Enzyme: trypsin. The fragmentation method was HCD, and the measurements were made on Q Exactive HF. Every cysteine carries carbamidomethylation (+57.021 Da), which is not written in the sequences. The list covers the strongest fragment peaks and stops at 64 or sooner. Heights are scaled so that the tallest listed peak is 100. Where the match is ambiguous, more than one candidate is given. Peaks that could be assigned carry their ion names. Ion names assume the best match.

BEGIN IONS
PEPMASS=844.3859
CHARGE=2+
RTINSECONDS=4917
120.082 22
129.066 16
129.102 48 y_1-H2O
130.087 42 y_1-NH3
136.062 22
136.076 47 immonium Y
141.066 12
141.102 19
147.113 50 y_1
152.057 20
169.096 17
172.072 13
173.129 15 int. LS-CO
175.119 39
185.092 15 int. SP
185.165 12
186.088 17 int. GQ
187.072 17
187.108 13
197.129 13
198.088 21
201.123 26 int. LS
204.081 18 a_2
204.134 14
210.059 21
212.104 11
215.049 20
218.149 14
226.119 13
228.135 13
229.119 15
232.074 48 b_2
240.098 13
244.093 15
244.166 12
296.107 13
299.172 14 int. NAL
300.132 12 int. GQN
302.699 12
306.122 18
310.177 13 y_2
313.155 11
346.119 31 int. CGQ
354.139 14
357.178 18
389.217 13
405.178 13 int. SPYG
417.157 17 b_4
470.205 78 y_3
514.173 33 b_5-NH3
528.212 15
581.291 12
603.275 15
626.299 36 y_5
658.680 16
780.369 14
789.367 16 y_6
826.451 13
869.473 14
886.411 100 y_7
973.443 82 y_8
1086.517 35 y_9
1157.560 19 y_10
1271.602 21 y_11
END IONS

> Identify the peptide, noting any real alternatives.
- ACGQNALSPYGVCYK (very high)

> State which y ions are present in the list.
y1, y2, y3, y5, y6, y7, y8, y9, y10 and y11.

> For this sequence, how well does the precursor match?
The theoretical value, m/z 844.3820, yields a relative error of +4.6 ppm.